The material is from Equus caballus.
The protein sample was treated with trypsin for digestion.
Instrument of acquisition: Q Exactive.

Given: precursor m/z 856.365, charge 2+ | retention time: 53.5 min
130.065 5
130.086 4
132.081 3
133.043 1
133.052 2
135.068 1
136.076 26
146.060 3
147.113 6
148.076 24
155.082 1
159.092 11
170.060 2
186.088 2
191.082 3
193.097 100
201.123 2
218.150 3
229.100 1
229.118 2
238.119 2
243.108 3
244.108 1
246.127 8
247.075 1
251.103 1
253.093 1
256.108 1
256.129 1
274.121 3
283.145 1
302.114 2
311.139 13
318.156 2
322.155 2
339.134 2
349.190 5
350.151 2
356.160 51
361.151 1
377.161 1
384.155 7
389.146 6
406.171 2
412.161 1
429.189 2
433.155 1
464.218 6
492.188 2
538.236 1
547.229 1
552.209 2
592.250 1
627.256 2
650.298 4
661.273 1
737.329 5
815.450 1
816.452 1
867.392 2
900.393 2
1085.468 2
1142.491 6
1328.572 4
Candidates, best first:
#1 [+57.0215]-YYWGGQYSWDMAK: 0.75
Annotation: 130.086 = y1-NH3, 136.076 = immonium Y, 147.113 = y1, 159.092 = immonium W, 186.088 = GQ internal, 193.097 = a1, 201.123 = y2-NH3, 218.150 = y2, 243.108 = GGQ internal, 244.108 = WG internal, 247.075 = DM internal, 251.103 = YS internal, 256.108 = SW-H2O internal, 274.121 = SW internal, 302.114 = WD internal, 322.155 = YW-CO internal, 349.190 = y3, 350.151 = YW internal, 356.160 = a2, 384.155 = b2, 389.146 = SWD internal, 406.171 = GGQY internal, 429.189 = WGGQ internal, 433.155 = WDM internal, 464.218 = y4, 552.209 = YSWD internal, 627.256 = b4, 650.298 = y5, 737.329 = y6, 900.393 = y7, 1085.468 = y9, 1142.491 = y10, 1328.572 = y11